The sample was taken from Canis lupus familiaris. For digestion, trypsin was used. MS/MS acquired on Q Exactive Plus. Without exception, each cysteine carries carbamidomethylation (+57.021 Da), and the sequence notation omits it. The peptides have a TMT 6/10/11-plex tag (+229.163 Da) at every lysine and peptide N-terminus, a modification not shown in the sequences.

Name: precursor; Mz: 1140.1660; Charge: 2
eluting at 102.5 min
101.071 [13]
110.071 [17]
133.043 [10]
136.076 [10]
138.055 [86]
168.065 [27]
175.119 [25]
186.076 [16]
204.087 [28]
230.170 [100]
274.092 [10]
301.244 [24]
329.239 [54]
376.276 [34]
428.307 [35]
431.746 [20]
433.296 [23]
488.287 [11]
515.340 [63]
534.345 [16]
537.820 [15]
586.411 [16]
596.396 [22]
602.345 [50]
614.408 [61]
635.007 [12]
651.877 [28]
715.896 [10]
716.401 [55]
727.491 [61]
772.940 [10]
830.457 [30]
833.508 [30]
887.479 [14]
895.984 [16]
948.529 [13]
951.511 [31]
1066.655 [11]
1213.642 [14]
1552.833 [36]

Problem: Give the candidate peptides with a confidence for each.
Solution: VVSVLPIEHQDWLTGK 99%

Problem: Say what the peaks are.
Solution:
mz,ion
376.276,y1
433.296,y2
534.345,y3
833.508,y5
948.529,y6
1213.642,y8
1552.833,y11
329.239,b1
428.307,b2
515.340,b3
614.408,b4
727.491,b5
596.396,b4-H2O
301.244,a1
586.411,a4
101.071,imm(Q)
110.071,imm(H)
230.170,intact tag

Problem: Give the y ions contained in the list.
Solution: y1, y2, y3, y5, y6, y8 and y11.

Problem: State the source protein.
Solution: Ig-like domain-containing protein (A0A8I3RZS1), residues 320 to 335 (not unique: other genes encoding it, 8).

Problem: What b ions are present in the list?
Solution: b1, b2, b3, b4 and b5.

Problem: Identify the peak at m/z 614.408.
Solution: The peak at m/z 614.408 belongs to b4, i.e. the first 4 residues (VVSV), charge 1+.